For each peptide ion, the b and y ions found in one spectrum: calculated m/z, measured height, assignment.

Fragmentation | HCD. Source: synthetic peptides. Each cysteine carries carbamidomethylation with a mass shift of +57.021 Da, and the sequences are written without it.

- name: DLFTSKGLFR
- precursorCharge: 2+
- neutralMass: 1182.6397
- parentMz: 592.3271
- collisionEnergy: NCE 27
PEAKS
- 175.119 | 8 y1
- 229.118 | 35 b2
- 322.187 | 5 y2
- 354.214 | 2 y6++
- 376.187 | 19 b3
- 404.737 | 22 y7++
- 435.271 | 3 y3
- 477.234 | 9 b4
- 478.272 | 100 y8++
- 492.293 | 35 y4
- 534.814 | 38 y9++
- 564.266 | 1 b5
- 620.388 | 20 y5
- 707.420 | 45 y6
- 749.383 | 2 b7
- 808.468 | 69 y7
- 862.467 | 2 b8
- 955.536 | 38 y8
- 1009.535 | 1 b9
END

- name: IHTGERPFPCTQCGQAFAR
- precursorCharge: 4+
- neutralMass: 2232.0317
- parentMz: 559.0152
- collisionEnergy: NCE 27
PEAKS
- 175.119 | 19 y1
- 246.156 | 15 y2
- 251.150 | 46 b2
- 352.198 | 8 b3
- 393.224 | 54 y3
- 405.190 | 8 y7++
- 464.262 | 100 y4
- 469.746 | 35 b8++
- 475.563 | 8 b12+++
- 528.906 | 8 b13+++
- 538.262 | 12 b5
- 592.320 | 38 y5
- 598.287 | 42 b10++
- 614.279 | 4 b16+++
- 648.811 | 42 b11++
- 649.342 | 96 y6
- 707.323 | 8 y18+++
- 712.841 | 46 b12++
- 792.856 | 12 b13++
- 809.372 | 77 y7
- 821.367 | 15 b14++
- 848.396 | 8 y14++
END

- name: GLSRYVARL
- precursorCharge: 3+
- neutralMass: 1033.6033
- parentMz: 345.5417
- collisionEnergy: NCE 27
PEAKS
- 132.102 | 3 y1
- 171.113 | 3 b2
- 359.240 | 9 y3
- 389.240 | 2 y6++
- 414.246 | 1 b4
- 432.756 | 100 y7++
- 458.309 | 4 y4
- 489.298 | 2 y8++
- 577.309 | 4 b5
- 621.372 | 8 y5
END

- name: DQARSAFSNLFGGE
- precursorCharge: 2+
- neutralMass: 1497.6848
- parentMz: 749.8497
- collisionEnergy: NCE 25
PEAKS
- 148.060 | 23 y1
- 205.082 | 22 y2
- 244.093 | 14 b2
- 262.103 | 41 y3
- 315.130 | 2 b3
- 409.172 | 69 y4
- 471.231 | 7 b4
- 489.225 | 29 b9++
- 522.256 | 15 y5
- 545.767 | 79 b10++
- 558.263 | 4 b5
- 619.302 | 17 b11++
- 629.300 | 17 b6
- 636.299 | 5 y6
- 647.812 | 14 b12++
- 676.323 | 8 b13++
- 723.331 | 12 y7
- 776.369 | 32 b7
- 863.401 | 14 b8
- 870.399 | 5 y8
- 977.444 | 47 b9
- 1090.528 | 100 b10
- 1184.569 | 2 y11
- 1237.596 | 48 b11
- 1255.607 | 4 y12
- 1294.617 | 8 b12
- 1351.639 | 3 b13
END

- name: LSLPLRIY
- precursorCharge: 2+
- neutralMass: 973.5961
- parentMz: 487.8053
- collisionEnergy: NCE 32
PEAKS
- 182.081 | 5 y1
- 201.123 | 12 b2
- 331.205 | 24 y5++
- 387.747 | 3 y6++
- 451.266 | 3 y3
- 564.350 | 10 y4
- 661.403 | 100 y5
- 680.445 | 2 b6
- 774.487 | 16 y6
- 861.519 | 22 y7
END

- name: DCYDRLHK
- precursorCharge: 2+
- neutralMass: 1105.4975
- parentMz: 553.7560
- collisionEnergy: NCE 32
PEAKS
- 147.113 | 90 y1
- 276.065 | 76 b2
- 284.172 | 38 y2
- 355.632 | 6 b5++
- 397.256 | 5 y3
- 416.227 | 15 y6++
- 439.128 | 12 b3
- 480.703 | 37 b7++
- 496.243 | 79 y7++
- 553.357 | 23 y4
- 668.384 | 42 y5
- 710.256 | 49 b5
- 823.340 | 73 b6
- 831.447 | 83 y6
- 960.399 | 100 b7
END

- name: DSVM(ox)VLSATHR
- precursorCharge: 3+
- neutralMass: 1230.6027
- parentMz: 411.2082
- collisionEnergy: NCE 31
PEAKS
- 156.593 | 3 y2++
- 175.119 | 35 y1
- 203.066 | 15 b2
- 207.116 | 5 y3++
- 242.635 | 3 y4++
- 286.151 | 8 y5++
- 302.135 | 7 b3
- 312.178 | 17 y2
- 342.693 | 8 y6++
- 392.227 | 4 y7++
- 413.226 | 24 y3
- 449.170 | 15 b4
- 465.745 | 10 y8++
- 484.263 | 25 y4
- 515.279 | 1 y9++
- 548.238 | 2 b5
- 571.295 | 100 y5
- 684.379 | 60 y6
- 783.447 | 23 y7
- 930.483 | 1 y8
END

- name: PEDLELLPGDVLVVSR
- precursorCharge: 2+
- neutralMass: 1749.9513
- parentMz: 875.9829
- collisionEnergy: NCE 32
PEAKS
- 175.119 | 3 y1
- 227.103 | 7 b2
- 262.151 | 2 y2
- 342.130 | 32 b3
- 361.219 | 2 y3
- 455.214 | 13 b4
- 584.256 | 21 b5
- 672.440 | 11 y6
- 697.340 | 19 b6
- 810.424 | 3 b7
- 844.489 | 3 y8
- 941.541 | 100 y9
- 1054.625 | 23 y10
- 1167.710 | 19 y11
- 1296.752 | 8 y12
- 1409.836 | 3 y13
- 1524.863 | 3 y14
END

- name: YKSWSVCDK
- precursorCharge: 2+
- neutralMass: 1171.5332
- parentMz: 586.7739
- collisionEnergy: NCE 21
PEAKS
- 147.113 | 4 y1
- 262.140 | 3 y2
- 292.166 | 56 b2
- 379.198 | 8 b3
- 422.170 | 6 y3
- 505.242 | 16 y8++
- 521.239 | 4 y4
- 565.277 | 4 b4
- 608.271 | 14 y5
- 652.309 | 2 b5
- 751.377 | 3 b6
- 794.350 | 14 y6
- 881.382 | 100 y7
- 911.408 | 1 b7
- 1026.435 | 5 b8
END